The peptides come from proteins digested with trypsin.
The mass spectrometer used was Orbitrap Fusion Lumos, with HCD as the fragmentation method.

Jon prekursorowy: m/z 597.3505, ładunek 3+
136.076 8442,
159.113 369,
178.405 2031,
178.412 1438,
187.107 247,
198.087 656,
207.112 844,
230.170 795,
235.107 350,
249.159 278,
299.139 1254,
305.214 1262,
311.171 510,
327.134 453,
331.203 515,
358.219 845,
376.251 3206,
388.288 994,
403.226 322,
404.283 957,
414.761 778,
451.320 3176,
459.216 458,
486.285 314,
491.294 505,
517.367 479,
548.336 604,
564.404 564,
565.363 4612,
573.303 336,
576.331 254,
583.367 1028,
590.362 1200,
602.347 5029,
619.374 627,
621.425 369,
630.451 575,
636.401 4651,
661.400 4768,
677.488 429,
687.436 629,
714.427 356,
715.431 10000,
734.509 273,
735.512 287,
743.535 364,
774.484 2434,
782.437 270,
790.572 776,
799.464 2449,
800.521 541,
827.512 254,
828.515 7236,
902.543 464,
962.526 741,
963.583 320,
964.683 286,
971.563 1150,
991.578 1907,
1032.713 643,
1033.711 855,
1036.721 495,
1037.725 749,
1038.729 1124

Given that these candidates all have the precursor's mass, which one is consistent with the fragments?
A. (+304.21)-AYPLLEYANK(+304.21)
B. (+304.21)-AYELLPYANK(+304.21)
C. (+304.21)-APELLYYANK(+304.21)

Option C, (+304.21)-APELLYYANK(+304.21).

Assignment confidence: 0.99
Peak labels: 136.08: imm(Y), 207.11: internal YA-CO, 235.11: internal YA, 299.14: internal YY-CO, 305.21: cleaved tag, 327.13: internal YY, 376.25: b1, 451.32: y1, 548.34: y2-NH3, 565.36: y2, 602.35: b3, 619.37: y3-NH3, 636.40: y3, 687.44: a4, 715.43: b4, 782.44: y4-NH3, 799.46: y4, 800.52: a5, 828.52: b5, 962.53: y5, 963.58: a6, 991.58: b6